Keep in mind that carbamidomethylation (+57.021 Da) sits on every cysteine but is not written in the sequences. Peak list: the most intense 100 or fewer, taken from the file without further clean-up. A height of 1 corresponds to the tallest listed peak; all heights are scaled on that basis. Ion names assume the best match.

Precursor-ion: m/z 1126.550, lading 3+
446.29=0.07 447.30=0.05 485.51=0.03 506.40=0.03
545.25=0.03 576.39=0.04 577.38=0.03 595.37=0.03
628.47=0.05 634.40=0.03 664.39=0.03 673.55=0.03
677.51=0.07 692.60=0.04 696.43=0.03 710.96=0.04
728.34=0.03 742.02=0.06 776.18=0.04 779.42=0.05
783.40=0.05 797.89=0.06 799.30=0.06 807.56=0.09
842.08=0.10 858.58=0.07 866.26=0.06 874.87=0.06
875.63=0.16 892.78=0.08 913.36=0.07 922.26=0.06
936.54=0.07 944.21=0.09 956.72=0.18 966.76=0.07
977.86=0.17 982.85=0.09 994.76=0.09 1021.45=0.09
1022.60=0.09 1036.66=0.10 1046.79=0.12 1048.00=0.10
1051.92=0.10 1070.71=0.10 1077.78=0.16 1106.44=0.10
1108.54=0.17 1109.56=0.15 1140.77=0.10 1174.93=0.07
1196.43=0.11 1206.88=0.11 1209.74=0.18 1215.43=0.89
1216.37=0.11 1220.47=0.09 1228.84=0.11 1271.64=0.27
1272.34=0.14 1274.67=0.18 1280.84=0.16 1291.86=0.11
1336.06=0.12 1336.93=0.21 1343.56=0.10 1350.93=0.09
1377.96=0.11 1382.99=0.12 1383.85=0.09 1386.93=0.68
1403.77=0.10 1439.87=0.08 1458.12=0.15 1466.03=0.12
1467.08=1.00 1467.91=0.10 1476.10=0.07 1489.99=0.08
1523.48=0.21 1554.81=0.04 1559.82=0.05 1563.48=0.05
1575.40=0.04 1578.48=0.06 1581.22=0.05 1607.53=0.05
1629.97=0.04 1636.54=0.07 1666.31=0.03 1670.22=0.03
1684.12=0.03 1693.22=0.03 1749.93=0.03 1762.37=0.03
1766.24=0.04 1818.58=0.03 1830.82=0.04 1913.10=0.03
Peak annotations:
b4 446.29
y10++ 628.47
y12++ 742.02
y6 807.56
y14++ 842.08
y15++ 892.78
y17++ 1021.45
y18++ 1077.78
y9 1140.77
y20++ 1215.43
b21-H2O++ 1220.47
y21++ 1271.64
y22++ 1336.06
b23++ 1350.93
y23++ 1386.93
y24++ 1467.08
y25++ 1523.48
y16 1913.10
Rank 1: MSNLCTEIFQLQETSIINDYGIEDEIK[Label:13C(6)15N(2)]R[Label:13C(6)15N(4)] - 99%
Mods: a heavy SILAC label on K27 and a heavy SILAC label on R28
Calculated mass: 3376.6286 Da
Backbone bonds with an ion: 16 of 27
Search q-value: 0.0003
Measured neutral mass: 3376.628 Da
Stretches of unproven order: M1-N3, F9-Q10, S15-I16, I17-N18, Y20-I22, D24-R28

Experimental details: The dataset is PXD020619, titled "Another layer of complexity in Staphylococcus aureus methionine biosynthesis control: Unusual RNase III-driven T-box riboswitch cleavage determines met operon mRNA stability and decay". In terms of species, the sample is from Staphylococcus aureus subsp. aureus str. Newman. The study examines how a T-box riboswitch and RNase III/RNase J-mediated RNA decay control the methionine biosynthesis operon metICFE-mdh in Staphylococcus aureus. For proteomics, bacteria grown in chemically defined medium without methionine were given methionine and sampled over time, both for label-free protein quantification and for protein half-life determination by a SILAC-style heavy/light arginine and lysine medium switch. Experimental condition: strain: Newman; material: cells; medium: chemically defined medium without methionine; treatment: methionine addition after methionine deprivation; dose: 10 mM methionine. Protease used: trypsin. Fragment masses are of low resolution, good to about 0.5 m/z.